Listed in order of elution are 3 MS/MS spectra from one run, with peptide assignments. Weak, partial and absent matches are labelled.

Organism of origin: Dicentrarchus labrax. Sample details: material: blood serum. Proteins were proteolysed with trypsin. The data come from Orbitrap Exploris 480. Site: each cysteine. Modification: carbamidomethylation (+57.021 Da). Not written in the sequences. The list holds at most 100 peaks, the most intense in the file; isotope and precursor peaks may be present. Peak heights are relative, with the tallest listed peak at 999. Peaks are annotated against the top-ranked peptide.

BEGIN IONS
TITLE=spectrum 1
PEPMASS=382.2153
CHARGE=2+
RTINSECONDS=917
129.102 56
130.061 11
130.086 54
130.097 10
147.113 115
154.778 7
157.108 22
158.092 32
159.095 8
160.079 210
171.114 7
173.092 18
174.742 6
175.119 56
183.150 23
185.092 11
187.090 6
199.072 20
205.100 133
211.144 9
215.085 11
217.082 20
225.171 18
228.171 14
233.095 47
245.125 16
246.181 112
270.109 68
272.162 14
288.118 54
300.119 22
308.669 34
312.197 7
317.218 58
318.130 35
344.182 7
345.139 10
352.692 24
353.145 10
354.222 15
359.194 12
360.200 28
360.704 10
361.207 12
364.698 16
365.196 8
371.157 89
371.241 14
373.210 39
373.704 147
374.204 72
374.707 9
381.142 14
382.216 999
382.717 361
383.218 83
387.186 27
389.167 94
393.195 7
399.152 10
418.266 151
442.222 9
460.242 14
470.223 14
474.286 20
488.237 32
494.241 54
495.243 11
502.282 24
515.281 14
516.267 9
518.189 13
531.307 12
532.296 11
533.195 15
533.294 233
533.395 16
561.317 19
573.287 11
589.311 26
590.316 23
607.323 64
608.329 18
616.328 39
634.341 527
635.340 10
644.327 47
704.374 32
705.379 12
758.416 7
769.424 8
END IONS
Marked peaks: none
First choice: no peptide assigned

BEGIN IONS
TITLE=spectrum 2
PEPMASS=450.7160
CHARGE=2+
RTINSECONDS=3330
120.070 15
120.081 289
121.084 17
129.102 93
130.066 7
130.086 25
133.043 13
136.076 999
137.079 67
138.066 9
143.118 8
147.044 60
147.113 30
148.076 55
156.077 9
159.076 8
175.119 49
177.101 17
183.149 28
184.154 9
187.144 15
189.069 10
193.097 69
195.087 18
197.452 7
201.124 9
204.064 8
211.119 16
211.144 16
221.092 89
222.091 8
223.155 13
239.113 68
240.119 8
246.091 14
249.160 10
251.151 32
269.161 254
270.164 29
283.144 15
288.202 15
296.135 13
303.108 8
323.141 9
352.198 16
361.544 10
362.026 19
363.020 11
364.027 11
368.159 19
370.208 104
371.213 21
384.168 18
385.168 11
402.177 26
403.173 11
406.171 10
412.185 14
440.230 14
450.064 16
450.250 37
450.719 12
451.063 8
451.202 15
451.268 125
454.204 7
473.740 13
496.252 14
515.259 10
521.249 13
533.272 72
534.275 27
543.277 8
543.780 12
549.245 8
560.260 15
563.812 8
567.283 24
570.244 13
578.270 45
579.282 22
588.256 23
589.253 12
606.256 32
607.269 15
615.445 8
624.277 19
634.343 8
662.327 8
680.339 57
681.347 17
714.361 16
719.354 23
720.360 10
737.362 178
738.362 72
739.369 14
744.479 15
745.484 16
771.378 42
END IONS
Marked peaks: none
First choice: unidentified

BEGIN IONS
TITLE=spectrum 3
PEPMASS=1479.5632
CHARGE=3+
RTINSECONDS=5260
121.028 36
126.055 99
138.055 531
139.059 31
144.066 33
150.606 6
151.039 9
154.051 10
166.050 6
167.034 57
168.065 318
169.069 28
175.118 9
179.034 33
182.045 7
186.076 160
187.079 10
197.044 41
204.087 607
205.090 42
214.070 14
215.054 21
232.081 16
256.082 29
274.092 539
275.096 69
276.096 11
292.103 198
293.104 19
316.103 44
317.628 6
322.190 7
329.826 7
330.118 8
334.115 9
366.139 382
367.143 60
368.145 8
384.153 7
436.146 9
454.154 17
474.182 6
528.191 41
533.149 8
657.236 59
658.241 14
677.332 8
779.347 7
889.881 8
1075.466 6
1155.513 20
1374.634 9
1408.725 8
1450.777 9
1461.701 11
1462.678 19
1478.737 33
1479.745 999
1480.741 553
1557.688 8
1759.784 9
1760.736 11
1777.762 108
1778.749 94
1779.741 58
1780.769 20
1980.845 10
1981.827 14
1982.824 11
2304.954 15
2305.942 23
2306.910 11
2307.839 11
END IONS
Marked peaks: none
First choice: unassigned